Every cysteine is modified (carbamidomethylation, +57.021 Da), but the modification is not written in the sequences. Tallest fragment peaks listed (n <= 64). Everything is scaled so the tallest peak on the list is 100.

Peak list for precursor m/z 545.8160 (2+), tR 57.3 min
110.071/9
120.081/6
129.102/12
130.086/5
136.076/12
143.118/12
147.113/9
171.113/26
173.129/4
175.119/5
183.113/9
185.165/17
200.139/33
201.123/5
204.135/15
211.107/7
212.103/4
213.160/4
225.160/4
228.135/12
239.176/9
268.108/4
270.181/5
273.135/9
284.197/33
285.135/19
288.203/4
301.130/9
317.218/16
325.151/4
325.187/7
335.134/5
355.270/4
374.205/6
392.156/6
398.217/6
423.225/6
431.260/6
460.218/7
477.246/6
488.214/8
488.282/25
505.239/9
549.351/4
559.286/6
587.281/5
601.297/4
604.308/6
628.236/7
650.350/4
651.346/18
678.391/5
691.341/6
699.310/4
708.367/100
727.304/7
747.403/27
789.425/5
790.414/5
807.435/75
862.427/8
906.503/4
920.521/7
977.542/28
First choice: IGIVGYGNLGK
Estimated confidence: 99%
Next best: -
Theoretical neutral mass: 1089.6182 Da | Precursor error: -0.7 ppm | Bond coverage: 10 of 10 | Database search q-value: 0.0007
Peak identities:
110.071/9 <?>
120.081/6 <?>
129.102/12 <y1-H2O>
130.086/5 <y1-NH3>
136.076/12 <immonium Y>
143.118/12 <a2>
147.113/9 <y1>
171.113/26 <b2>
173.129/4 <?>
175.119/5 <?>
183.113/9 <?>
185.165/17 <int(IV-CO)>
200.139/33 <int(NL-CO)>
201.123/5 <?>
204.135/15 <y2>
211.107/7 <?>
212.103/4 <?>
213.160/4 <int(IV)>
225.160/4 <?>
228.135/12 <int(NL)>
239.176/9 <?>
268.108/4 <?>
270.181/5 <int(GIV)>
273.135/9 <?>
284.197/33 <b3>
285.135/19 <?>
288.203/4 <?>
301.130/9 <?>
317.218/16 <y3>
325.151/4 <?>
325.187/7 <?>
335.134/5 <int(YGN)>
355.270/4 <?>
374.205/6 <?>
392.156/6 <int(GYGN)>
398.217/6 <?>
423.225/6 <?>
431.260/6 <y4>
460.218/7 <?>
477.246/6 <?>
488.214/8 <?>
488.282/25 <y5>
505.239/9 <?>
549.351/4 <?>
559.286/6 <?>
587.281/5 <?>
601.297/4 <?>
604.308/6 <?>
628.236/7 <?>
650.350/4 <?>
651.346/18 <y6>
678.391/5 <?>
691.341/6 <y7-NH3>
699.310/4 <?>
708.367/100 <y7>
727.304/7 <?>
747.403/27 <?>
789.425/5 <?>
790.414/5 <y8-NH3>
807.435/75 <y8>
862.427/8 <?>
906.503/4 <?>
920.521/7 <y9>
977.542/28 <y10>

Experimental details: Enzyme used for proteolysis: trypsin. Which instrument and fragmentation? Orbitrap Exploris 480 and HCD.